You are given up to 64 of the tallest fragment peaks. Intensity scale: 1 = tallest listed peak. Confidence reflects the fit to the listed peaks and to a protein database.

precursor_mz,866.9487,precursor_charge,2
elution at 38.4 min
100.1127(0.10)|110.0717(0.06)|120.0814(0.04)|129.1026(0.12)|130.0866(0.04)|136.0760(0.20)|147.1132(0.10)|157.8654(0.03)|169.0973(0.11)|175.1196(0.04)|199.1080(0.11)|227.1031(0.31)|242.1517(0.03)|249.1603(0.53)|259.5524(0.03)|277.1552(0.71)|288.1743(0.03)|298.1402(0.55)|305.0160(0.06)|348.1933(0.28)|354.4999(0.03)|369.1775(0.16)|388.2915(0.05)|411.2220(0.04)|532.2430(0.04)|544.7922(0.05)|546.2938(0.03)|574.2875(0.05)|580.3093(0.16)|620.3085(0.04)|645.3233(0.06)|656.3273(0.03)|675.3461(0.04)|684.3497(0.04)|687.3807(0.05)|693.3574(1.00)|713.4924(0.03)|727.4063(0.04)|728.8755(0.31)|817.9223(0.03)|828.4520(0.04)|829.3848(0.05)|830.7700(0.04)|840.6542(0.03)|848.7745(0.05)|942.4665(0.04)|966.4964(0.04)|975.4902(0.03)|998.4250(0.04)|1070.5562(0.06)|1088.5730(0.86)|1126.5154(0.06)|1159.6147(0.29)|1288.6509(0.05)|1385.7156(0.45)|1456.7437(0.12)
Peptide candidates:
1. IYAPEAPYTSHDKLK [0.99]
Elemental formula: C80H121N19O24; Theoretical neutral mass: 1731.8832 Da; Precursor error: -0.2 ppm; Share of listed intensity explained: 87%; Source protein: Sister chromatid cohesion protein PDS5 homolog A (PDS5A, Q29RF7); Residues: 100-114; Organism: Homo sapiens; Precursor neutral mass: 1731.883 Da
Ions assigned:
ion	m/z
y1	147.1132
y3	388.2915
y6	727.4063
y7	828.4520
y9	1088.5730
y9++	544.7922
y10	1159.6147
y10++	580.3093
y11	1288.6509
y12	1385.7156
y12++	693.3574
y13	1456.7437
y13++	728.8755
b2	277.1552
b3	348.1933
b5	574.2875
b6	645.3233
y1-H2O	129.1026
y1-NH3	130.0866
y9-H2O	1070.5562
y12-H2O++	684.3497
a2	249.1603
a5	546.2938
internal AP	169.0973
internal PE-CO	199.1080
internal PE	227.1031
internal APE	298.1402
internal APEA	369.1775
imm(H)	110.0717
imm(Y)	136.0760

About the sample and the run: Taxonomy: Homo sapiens. Enzymatic digestion was performed using trypsin. Peptides were fragmented with HCD.